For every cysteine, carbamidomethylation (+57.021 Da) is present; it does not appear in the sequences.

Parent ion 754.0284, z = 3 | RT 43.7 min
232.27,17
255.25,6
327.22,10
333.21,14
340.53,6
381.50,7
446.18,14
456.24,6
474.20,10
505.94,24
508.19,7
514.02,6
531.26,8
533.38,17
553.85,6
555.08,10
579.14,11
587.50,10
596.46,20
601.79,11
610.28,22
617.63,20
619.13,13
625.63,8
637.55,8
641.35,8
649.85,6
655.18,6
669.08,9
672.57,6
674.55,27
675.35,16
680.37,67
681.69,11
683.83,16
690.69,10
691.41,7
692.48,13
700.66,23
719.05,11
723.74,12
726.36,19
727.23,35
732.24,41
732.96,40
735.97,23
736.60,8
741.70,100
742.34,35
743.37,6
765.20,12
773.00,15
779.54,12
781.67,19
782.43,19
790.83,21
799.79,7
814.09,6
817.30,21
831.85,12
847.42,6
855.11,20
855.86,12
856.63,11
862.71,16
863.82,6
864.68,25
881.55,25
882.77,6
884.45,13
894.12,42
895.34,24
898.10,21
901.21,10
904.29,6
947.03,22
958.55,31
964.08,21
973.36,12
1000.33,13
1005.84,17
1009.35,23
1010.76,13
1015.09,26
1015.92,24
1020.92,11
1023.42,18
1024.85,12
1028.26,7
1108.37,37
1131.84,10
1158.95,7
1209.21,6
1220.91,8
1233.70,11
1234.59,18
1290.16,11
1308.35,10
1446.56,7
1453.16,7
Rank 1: QTDKPFM[Dioxidation]M[Oxidation]PIEDVFSITGR (0.80) / other (0.20)
Observed mass: 2259.063 Da
Explained peaks: {"y2": 232.27, "b3-H2O": 327.22, "y3": 333.21, "y4": 446.18, "b4-NH3": 456.24, "y5": 533.38, "b9-H2O++": 553.85, "y11++": 617.63, "y6": 680.37, "b11++": 683.83, "b12-H2O++": 732.24, "b12++": 741.70, "y7": 779.54, "b13++": 790.83, "b14++": 864.68, "y15++ or y8": 894.12, "y16++": 958.55, "b8-H2O": 1009.35, "b17++": 1015.09, "y9": 1023.42, "y11": 1233.70}

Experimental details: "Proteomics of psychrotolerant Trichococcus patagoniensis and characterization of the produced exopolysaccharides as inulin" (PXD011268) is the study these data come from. The sample was prepared from Trichococcus patagoniensis. Sample conditions: strain: DSM 18806T; material: cells; treatment: growth at 30 °C; extract: French press lysate, in-gel tryptic digest; fraction: gel slice b. The protease here was trypsin. These are CID spectra acquired on LTQ Orbitrap. Low-resolution MS/MS; allow 0.5 m/z on fragment masses.